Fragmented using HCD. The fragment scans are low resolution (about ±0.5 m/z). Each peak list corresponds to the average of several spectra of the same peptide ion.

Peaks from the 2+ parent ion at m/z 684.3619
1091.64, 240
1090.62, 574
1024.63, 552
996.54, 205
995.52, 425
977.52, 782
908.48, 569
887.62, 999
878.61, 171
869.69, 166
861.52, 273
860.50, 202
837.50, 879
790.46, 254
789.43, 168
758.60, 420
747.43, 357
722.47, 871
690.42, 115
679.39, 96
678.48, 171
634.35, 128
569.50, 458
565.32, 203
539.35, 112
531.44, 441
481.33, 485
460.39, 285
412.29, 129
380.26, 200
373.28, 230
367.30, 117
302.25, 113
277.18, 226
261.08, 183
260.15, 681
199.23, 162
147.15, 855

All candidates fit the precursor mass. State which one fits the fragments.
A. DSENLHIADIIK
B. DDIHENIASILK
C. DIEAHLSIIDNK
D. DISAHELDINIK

DDIHENIASILK, listed as B.

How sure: confident
Explained peaks: 147.15 [y1], 260.15 [y2], 373.28 [y3], 460.39 [y4], 531.44 [y5], 758.60 [y7], 887.62 [y8], 1024.63 [y9], 569.50 [y10^2], 481.33 [b4], 837.50 [b7], 908.48 [b8], 995.52 [b9], 977.52 [b9-H2O], 1090.62 [b10-H2O], 996.54 [b9 isotope], 1091.64 [b10-H2O isotope]